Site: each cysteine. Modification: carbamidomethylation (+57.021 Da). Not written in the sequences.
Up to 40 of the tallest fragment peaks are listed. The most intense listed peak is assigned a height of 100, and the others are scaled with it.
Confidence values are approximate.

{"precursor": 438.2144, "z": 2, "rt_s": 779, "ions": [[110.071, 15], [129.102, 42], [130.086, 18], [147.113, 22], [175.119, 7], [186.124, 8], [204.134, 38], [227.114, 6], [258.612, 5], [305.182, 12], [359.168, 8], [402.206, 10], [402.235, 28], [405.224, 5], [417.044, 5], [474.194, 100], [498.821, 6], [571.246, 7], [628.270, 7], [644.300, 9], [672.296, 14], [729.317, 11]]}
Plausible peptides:
1. SRDDPTGK	firm
Formula: C34H58N12O15
Monoisotopic mass: 874.4145 Da
Intensity explained: 84%
Bonds covered: 5 of 7
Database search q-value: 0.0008
Neutral mass: 874.414 Da
Order taken from the database: S1-D3
Peak annotations:
129.102 y_1-H2O
130.086 y_1-NH3
147.113 y_1
186.124 y_2-H2O
204.134 y_2
227.114 b_2-NH3
305.182 y_3
359.168 b_3
402.235 y_4
474.194 b_4
571.246 b_5
644.300 a_6
672.296 b_6
729.317 b_7

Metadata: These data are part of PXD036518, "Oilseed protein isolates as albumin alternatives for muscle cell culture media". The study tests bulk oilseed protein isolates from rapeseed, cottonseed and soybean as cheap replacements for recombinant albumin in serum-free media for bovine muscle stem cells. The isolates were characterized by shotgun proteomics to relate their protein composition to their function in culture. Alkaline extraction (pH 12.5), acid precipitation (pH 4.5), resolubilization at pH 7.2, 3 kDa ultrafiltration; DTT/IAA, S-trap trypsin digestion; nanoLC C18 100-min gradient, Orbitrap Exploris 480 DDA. Conditions of this sample: organism: Brassica napus; material: rapeseed protein isolate; extract: alkaline extraction, acid precipitation, soluble at pH 7.2, ultrafiltration 3 kDa. Enzyme: trypsin. Fragmentation: HCD; instrument: Orbitrap Exploris 480.